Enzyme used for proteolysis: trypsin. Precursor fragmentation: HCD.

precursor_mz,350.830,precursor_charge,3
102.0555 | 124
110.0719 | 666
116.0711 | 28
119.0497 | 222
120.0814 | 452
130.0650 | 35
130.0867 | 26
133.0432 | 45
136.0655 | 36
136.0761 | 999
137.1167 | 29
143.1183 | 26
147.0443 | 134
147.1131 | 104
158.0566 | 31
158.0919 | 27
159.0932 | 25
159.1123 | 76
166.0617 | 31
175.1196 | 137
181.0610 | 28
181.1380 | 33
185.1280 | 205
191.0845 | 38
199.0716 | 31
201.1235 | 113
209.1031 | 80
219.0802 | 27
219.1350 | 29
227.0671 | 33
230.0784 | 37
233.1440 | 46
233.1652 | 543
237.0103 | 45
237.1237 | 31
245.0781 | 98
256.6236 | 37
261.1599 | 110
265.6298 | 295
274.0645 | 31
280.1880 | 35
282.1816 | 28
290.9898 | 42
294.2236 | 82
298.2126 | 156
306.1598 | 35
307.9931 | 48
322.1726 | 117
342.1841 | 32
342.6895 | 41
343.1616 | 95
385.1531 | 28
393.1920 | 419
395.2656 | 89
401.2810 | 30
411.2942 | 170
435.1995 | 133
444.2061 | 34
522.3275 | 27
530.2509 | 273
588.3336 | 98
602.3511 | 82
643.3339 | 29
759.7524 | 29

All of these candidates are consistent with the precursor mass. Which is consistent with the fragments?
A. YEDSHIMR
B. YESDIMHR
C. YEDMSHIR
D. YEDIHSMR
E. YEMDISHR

Final answer: D, YEDIHSMR. b and y ions matched to peaks: 5 for A, 2 for B, 4 for C, 8 for D and 2 for E.

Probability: 0.90
Fragment annotation:
102.0555 Imm-E
110.0719 Imm-H
136.0761 Imm-Y
158.0919 y1-NH3
175.1196 y1
191.0845 internal SM-CO
219.0802 internal SM
227.0671 internal ED-H2O
245.0781 internal ED
256.6236 y4-H2O++
265.6298 y4++
306.1598 y2
322.1726 y5++
393.1920 y3
435.1995 y7-H2O++
444.2061 y7++
530.2509 y4
643.3339 y5